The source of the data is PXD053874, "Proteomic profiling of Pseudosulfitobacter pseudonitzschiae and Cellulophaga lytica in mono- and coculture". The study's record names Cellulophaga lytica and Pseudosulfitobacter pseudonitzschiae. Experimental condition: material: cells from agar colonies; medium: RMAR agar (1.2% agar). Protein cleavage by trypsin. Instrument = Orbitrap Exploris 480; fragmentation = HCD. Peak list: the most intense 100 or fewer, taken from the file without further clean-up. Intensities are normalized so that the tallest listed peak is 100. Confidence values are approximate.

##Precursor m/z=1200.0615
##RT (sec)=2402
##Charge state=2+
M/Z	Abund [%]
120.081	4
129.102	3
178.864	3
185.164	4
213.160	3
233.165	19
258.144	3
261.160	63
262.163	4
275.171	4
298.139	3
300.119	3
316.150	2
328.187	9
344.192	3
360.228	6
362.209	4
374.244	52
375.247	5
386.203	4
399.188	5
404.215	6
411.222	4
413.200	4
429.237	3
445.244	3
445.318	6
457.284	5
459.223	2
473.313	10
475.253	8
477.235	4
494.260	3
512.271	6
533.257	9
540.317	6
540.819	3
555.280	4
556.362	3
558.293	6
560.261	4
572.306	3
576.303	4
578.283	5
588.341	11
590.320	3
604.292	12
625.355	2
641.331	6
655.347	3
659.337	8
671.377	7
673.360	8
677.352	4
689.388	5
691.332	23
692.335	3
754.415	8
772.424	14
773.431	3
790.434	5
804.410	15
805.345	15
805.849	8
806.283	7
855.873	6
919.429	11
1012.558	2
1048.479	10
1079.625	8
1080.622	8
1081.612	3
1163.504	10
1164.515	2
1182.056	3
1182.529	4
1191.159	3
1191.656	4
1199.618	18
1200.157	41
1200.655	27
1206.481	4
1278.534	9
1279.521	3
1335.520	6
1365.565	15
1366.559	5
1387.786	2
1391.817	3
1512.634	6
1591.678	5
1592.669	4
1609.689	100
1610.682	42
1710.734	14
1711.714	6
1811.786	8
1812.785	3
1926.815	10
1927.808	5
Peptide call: IFLVDTTPFSDDEDLSAEEQK
Confidence in the match: 0.99
Modifications: none
Share of listed intensity explained: 69%
Backbone bonds with an ion: 18 of 20
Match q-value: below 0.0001
Source protein: Peptide deformylase (def, F0RFG8)
Residues: 57-77
Taxon: Cellulophaga lytica
Measured neutral mass: 2398.108 Da
Fragment ions: 275.17 y2, 404.22 y3, 533.26 y4, 604.29 y5, 691.33 y6, 804.41 y7, 919.43 y8, 1048.48 y9, 1163.50 y10, 1278.53 y11, 1365.57 y12, 1512.63 y13, 1609.69 y14, 805.35 y14(2+), 1710.73 y15, 855.87 y15(2+), 1811.79 y16, 1926.82 y17, 261.16 b2, 374.24 b3, 473.31 b4, 588.34 b5, 689.39 b6, 790.43 b7, 129.10 y1-18, 258.14 y2-17, 386.20 y3-18, 1591.68 y14-18, 671.38 b6-18, 772.42 b7-18, 233.17 a2, 445.32 a4, 185.16 internal LV-28, 213.16 internal LV, 298.14 internal VDT-18, 316.15 internal VDT, 328.19 internal LVD, 360.23 internal FLV, 429.24 internal LVDT, 475.25 internal FLVD, 120.08 Imm-F, 262.16 b2 13C, 375.25 b3 13C, 692.34 y6 13C, 773.43 b7-18 13C, 805.85 y14(2+) 13C, 1164.52 y10 13C, 1366.56 y12 13C, 1592.67 y14-18 13C, 1610.68 y14 13C, 1812.79 y16 13C, 1927.81 y17 13C